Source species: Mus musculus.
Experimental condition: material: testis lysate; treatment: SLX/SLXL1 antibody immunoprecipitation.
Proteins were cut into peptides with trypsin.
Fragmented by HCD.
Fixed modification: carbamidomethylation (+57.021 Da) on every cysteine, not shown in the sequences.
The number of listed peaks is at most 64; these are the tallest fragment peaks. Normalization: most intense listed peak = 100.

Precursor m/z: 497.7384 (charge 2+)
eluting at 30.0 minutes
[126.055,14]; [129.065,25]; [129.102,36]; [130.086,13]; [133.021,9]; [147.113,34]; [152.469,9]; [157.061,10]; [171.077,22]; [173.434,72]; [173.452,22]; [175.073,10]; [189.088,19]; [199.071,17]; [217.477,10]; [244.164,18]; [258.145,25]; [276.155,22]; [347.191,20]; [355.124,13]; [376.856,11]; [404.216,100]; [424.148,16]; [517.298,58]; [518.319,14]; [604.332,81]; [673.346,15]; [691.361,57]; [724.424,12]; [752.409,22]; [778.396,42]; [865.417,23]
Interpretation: ESSSSLGAEK (99%)
Elemental formula: C39H67N11O19
Theoretical neutral mass: 993.4615 Da
Precursor mass error: +0.8 ppm
Intensity explained: 70%
Bond coverage: 9 of 9
Protein match: Pericentriolar material 1 protein (Pcm1, Q9R0L6)
Position in protein: 1181-1190
Taxon: Mus musculus
Precursor neutral mass: 993.462 Da
Matched peaks: 147.113 = y1, 276.155 = y2, 347.191 = y3, 404.216 = y4, 517.298 = y5, 604.332 = y6, 691.361 = y7, 778.396 = y8, 865.417 = y9, 129.102 = y1-H2O, 130.086 = y1-NH3, 258.145 = y2-H2O, 673.346 = y7-H2O, 199.071 = b2-H2O, 189.088 = a2, 129.065 = GA internal, 157.061 = SS-H2O internal, 175.073 = SS internal